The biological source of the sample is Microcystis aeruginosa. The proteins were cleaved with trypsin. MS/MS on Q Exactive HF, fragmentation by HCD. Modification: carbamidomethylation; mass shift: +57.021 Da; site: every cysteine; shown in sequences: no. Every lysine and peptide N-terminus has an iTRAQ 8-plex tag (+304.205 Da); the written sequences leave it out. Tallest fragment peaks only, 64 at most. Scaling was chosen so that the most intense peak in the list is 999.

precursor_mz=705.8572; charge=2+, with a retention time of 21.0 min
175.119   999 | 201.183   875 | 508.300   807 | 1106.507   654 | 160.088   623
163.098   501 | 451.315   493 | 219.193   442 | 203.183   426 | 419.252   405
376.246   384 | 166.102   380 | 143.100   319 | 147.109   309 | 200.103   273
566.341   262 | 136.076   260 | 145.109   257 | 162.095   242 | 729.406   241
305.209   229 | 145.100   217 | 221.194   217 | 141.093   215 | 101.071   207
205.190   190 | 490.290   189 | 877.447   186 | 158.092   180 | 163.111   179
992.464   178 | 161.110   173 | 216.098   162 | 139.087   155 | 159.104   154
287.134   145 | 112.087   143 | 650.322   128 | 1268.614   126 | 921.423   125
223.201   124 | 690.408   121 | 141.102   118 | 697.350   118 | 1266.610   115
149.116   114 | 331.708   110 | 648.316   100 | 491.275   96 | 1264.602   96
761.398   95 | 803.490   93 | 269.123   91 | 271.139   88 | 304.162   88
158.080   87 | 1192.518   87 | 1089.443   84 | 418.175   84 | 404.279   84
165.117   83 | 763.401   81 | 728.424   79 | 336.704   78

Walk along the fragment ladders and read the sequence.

Precursor (2+) at m/z 705.8572: neutral mass 1409.700 Da.

y fragments, read from the C-terminus, starting with one water and one proton (19.018):
y1 175.119: +156.101 = R
y2 304.162: +129.043 = E
y? 648.316: +344.154 = residues left unassigned
y? 761.398: +113.082 = L/I
y? 921.423: +160.025 = C(+57.02)
y? 992.464: +71.041 = A
Step from the final y ion to the whole peptide (MH+): 418.24 = N with the terminal +304.21

Starting from a proton (1.007), the b series reads from the N-terminus:
b1 419.252: +418.245 = N with the terminal +304.21
b2 490.290: +71.038 = A
b3 650.322: +160.032 = C(+57.02)
b4 763.401: +113.079 = L/I
b5 877.447: +114.046 = N

b 877.447 plus y 304.162 differs from the neutral mass plus two protons by 230.11 = a mass that would fit E + T, or M + V

That gives NACLN{230.11}ER; these steps do not settle the rest. Leu and Ile weigh the same, so both are written L.

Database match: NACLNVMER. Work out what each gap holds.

230.11 Da is VM, whose residues add up to 230.109.
Whole peptide: calculated 1409.706 Da, measured 1409.700.

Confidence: almost certain
Assignments: 175.119 = y1; 419.252 = b1; 305.209 = cleaved tag; 490.290 = b2; 877.447 = b5; 158.092 = y1-NH3; 992.464 = y8; 287.134 = y2-NH3; 112.087 = R-NH3 immonium; 650.322 = b3; 921.423 = y7; 697.350 = p-NH3^2; 648.316 = y5; 761.398 = y6; 304.162 = y2; 418.175 = y3-NH3; 763.401 = b4